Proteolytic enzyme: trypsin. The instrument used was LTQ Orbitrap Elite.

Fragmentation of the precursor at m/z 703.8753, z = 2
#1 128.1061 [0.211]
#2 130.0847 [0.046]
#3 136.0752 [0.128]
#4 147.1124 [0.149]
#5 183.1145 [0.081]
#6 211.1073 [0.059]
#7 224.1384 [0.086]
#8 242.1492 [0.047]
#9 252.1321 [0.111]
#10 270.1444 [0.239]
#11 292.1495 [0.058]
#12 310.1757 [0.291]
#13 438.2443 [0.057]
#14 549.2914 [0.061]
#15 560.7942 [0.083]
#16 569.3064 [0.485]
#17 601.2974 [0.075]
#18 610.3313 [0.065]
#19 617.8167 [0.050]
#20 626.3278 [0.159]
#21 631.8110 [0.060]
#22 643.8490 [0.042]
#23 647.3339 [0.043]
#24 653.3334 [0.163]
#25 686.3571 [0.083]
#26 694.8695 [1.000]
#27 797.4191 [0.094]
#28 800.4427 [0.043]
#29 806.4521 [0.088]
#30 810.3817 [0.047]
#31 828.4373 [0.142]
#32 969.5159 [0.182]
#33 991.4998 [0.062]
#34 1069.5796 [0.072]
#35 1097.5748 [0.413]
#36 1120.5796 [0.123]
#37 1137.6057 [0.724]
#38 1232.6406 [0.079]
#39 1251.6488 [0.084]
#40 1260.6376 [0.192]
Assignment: (+42.01)-LNPSRPVYQYK
Confidence in the match: 80%
Peak annotations: 128.11: a1 | 130.08: y1-NH3 | 136.08: Y immonium | 147.11: y1 | 242.15: a2 | 252.13: b2-H2O | 270.14: b2 | 310.18: y2 | 438.24: int PSRP | 549.29: b9++ | 560.79: y9-NH3++ | 569.31: y9++ | 601.30: y4 | 610.33: b5 | 617.82: y10-NH3++ | 626.33: y10++ | 694.87: precursor-H2O++ | 797.42: y6 | 806.45: b7 | 969.52: b8 | 1069.58: a9 | 1097.57: b9 | 1120.58: y9-NH3 | 1137.61: y9 | 1232.64: a10 | 1251.65: y10 | 1260.64: b10